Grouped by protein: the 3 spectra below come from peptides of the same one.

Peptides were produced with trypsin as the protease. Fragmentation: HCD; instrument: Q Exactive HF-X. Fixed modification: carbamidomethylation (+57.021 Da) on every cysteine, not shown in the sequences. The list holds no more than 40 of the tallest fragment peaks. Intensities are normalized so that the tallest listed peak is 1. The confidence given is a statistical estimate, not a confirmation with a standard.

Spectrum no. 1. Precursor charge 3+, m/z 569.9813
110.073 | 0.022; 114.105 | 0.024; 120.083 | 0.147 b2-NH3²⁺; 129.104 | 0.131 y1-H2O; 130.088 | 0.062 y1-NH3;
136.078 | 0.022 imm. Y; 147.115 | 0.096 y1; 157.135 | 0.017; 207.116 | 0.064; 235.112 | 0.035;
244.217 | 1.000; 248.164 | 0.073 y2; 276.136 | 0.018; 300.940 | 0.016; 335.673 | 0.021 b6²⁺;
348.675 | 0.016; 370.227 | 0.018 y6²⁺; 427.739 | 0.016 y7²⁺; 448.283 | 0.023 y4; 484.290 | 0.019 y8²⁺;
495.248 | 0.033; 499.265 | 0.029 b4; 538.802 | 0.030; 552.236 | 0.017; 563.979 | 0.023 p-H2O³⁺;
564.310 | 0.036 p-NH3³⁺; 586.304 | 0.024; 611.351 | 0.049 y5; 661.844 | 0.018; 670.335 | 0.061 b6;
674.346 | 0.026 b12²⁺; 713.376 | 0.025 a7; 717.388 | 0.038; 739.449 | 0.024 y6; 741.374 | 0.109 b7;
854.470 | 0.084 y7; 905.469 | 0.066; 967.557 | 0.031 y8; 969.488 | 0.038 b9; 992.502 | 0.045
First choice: VRQDNGALDKYSITK
Probability: 99%
Other candidates: none close

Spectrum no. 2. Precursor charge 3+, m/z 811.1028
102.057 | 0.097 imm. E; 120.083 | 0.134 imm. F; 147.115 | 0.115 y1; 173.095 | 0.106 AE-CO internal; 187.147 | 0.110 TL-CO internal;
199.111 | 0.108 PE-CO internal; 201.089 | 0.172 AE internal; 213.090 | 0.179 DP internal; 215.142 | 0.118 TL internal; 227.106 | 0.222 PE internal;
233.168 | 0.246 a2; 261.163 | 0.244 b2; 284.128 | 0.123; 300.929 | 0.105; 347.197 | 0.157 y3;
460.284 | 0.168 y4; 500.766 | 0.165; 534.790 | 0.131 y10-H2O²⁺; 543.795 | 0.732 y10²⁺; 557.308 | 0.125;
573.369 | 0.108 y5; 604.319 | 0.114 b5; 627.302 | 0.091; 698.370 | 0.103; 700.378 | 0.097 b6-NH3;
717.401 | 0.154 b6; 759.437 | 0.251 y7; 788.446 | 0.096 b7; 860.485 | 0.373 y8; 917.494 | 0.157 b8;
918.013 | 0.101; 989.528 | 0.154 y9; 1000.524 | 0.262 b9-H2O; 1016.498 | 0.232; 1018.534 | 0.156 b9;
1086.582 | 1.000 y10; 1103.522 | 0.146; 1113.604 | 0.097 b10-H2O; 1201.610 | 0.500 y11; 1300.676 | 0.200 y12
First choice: LFNQTLAETLVDPETGEILAEK
Probability: 99%
Other candidates: none close

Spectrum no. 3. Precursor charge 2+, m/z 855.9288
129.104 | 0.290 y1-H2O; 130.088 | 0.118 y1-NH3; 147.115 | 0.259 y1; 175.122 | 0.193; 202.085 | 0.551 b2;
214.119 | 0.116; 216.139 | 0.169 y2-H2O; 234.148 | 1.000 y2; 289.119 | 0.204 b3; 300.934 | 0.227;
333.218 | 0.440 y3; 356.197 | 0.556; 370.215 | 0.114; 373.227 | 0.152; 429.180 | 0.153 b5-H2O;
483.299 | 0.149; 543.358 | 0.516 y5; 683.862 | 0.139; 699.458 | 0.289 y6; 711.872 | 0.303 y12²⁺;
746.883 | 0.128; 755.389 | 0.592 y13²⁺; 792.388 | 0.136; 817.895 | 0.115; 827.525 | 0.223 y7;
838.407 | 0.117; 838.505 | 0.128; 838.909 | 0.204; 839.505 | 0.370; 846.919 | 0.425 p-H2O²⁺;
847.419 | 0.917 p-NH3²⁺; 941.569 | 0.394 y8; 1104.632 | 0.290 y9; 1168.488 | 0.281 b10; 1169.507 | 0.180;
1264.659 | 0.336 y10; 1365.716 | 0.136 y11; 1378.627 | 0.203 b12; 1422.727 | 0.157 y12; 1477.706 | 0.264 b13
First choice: SNSGTCYNQRPIVSK
Probability: 99%
Other candidates: none close

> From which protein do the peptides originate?
DNA-directed RNA polymerase subunit beta (rpoB, A0AAW8RC42, Carnobacterium divergens).

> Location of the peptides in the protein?
LFNQTLAETLVDPETGEILAEK (293-314), VRQDNGALDKYSITK (699-713), SNSGTCYNQRPIVSK (717-731).

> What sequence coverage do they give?
Covered: 52 of 1194 residues = 4%.